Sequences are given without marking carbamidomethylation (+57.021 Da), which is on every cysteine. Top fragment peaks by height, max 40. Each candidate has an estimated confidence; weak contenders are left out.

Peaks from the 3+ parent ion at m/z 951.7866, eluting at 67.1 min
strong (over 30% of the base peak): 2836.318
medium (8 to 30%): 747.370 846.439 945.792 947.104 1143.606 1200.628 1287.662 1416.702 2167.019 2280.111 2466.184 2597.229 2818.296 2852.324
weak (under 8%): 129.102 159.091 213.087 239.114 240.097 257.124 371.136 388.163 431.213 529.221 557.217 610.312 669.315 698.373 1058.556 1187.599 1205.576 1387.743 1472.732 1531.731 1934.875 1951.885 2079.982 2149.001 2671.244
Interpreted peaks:
mz,ion
610.31,y4
747.37,y5
846.44,y6
1143.61,y9
1200.63,y10
1287.66,y11
1416.70,y12
1531.73,y13
1951.89,y16
2079.98,y17
2167.02,y18
2280.11,y19
2466.18,y20
2597.23,y21
257.12,b2
388.16,b3
1934.88,y16-17
2149.00,y18-18
239.11,b2-18
240.10,b2-17
371.14,b3-17
557.22,b4-17
669.32,b5-18
2671.24,b22-17
431.21,internal MWI
159.09,immonium W
Possible sequences:
1. QQMWISKQEYDESGPSIVHRKCF (almost certain, 99%)
Precursor error: +0.2 ppm; Cleavages seen: 14 of 22; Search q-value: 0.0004; Residues the ladder does not order: Q8-Y10, P15-I17, R20-F23

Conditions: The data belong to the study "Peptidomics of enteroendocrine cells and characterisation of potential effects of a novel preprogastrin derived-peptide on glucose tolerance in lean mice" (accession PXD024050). The sample was taken from Mus musculus. These peptides were analyzed without prior protease digestion. Note that the instrument was Q Exactive.